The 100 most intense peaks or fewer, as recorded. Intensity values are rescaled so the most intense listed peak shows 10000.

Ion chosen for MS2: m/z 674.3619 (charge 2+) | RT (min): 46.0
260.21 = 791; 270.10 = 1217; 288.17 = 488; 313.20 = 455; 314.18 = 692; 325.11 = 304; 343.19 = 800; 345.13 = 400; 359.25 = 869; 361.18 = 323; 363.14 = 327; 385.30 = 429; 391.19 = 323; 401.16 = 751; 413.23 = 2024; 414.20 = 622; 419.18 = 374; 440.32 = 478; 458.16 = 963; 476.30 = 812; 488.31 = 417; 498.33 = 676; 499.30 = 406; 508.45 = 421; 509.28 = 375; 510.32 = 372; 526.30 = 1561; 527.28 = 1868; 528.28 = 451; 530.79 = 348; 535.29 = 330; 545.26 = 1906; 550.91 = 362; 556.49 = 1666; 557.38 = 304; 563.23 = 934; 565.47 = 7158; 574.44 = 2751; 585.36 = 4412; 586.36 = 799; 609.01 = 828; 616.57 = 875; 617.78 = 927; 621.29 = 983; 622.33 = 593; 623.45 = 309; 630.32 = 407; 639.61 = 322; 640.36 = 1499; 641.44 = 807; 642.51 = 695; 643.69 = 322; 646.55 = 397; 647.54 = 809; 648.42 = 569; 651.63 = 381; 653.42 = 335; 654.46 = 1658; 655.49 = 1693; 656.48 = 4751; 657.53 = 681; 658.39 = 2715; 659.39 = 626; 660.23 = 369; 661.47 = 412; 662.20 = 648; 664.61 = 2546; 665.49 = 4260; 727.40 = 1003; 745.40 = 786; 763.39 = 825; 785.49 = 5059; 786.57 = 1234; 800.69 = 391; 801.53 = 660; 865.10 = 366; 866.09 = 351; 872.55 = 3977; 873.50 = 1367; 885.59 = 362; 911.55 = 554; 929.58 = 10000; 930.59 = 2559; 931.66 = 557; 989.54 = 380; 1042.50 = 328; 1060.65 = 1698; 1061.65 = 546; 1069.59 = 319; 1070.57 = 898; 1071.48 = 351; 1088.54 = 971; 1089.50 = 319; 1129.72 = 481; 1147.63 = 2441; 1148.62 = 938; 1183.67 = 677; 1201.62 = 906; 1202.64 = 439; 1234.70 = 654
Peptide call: ISSMGSISPEVIK (prob. 99%)
Calculated monoisotopic mass: 1346.7116 Da | Source protein: Flagellar motor switch protein FliG (fliG, Q18CZ0) | Position in protein: 183-195 | Species: Clostridioides difficile | Residues whose order the peaks leave open: I7-S8
Assignments:
y3 359.25
y4 488.31
y5 585.36
y7 785.49
y8 872.55
y9 929.58
y10 1060.65
y10^2 530.79
y11 1147.63
y11^2 574.44
y12 1234.70
y12^2 617.78
b3 288.17
b4 419.18
b5 476.30
b6 563.23
b8 763.39
b10 989.54
b11 1088.54
b12 1201.62
y6-18 654.46
y9-18 911.55
y10-18 1042.50
y11-18 1129.72
y11-18^2 565.47
y12-18^2 609.01
b3-18 270.10
b4-18 401.16
b5-18 458.16
b6-18 545.26
b7-18 658.39
b8-18 745.40
b11-18 1070.57
b12-18 1183.67
a4 391.19
a6 535.29
precursor-18^2 665.49
y5 isotope 586.36
b7-18 isotope 659.39
y7 isotope 786.57
y8 isotope 873.50
y9 isotope 930.59
y10 isotope 1061.65
b11-18 isotope 1071.48
b11 isotope 1089.50
y11 isotope 1148.62
b12 isotope 1202.64

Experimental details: This sample is of Clostridioides difficile 630 origin. Cleaved with trypsin. Tandem mass spectra were obtained on LTQ Orbitrap Velos by means of CID fragmentation. Expect fragment mass errors of up to 0.5 m/z.